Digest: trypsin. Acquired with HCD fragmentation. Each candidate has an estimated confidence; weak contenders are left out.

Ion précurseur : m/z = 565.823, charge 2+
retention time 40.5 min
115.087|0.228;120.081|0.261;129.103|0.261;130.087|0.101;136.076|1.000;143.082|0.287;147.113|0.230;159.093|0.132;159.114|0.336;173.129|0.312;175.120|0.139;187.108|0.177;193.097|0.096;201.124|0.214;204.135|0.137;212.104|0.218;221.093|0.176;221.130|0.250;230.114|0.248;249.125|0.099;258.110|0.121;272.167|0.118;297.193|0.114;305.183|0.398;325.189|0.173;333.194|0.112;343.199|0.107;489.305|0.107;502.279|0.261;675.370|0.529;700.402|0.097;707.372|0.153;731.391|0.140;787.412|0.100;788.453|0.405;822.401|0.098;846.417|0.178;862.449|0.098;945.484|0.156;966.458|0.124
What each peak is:
* 147.113 = y1
* 204.135 = y2
* 305.183 = y3
* 489.305 = y5
* 675.370 = y7
* 788.453 = y8
* 143.082 = b2
* 230.114 = b3
* 343.199 = b4
* 129.103 = y1-H2O
* 130.087 = y1-NH3
* 187.108 = y2-NH3
* 212.104 = b3-H2O
* 325.189 = b4-H2O
* 115.087 = a2
* 258.110 = internal-GEA
Call: AASLLGEAITGK - 75%; else AASILGEAITGK - 25%
Leucine and isoleucine cannot be told apart here.
Measured neutral mass: 1129.631 Da